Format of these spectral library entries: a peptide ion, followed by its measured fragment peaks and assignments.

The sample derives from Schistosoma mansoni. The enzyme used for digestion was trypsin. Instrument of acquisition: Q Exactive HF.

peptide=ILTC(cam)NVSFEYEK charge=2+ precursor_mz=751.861
<pre>
110.071 [50]
120.081 [87] Imm-F
129.102 [164] y1-H2O
130.086 [105] y1-NH3
133.043 [31] Imm-C(cam)
136.075 [130] Imm-Y
143.117 [50]
145.096 [25]
147.112 [155] y1
175.118 [44]
186.123 [29] internal NV-CO
187.143 [32] internal LT-CO
197.889 [28]
197.900 [138]
199.180 [780] a2
214.118 [37] internal NV
215.138 [97] internal LT
227.175 [351] b2
234.090 [23] internal TC(cam)-CO
235.107 [69] internal SF
237.155 [169]
240.134 [22]
244.165 [26]
256.201 [24]
258.145 [110] y2-H2O
262.085 [251] internal TC(cam)
275.080 [73] internal C(cam)N
276.155 [89] y2
283.140 [28]
293.112 [41] internal EY
310.212 [43] b3-H2O
328.223 [98] b3
364.149 [117] internal SFE
368.129 [23]
374.148 [80] internal C(cam)NV
376.128 [119] internal TC(cam)N
393.659 [23]
397.402 [58]
397.444 [37]
397.483 [61]
397.511 [64]
397.534 [24]
409.189 [34]
433.122 [24]
439.217 [356] y3
439.933 [22]
440.182 [29] internal FEY
447.201 [34]
475.196 [50] internal TC(cam)NV
509.211 [24]
550.248 [41] y4-H2O
568.260 [244] y4
588.317 [35]
656.258 [59]
715.326 [295] y5
743.329 [50]
802.359 [999] y6
901.427 [278] y7
938.518 [40]
1015.472 [398] y8
1175.506 [339] y9
1237.582 [51]
1276.549 [686] y10
1288.554 [45]
</pre>
Confidence: secure, 99%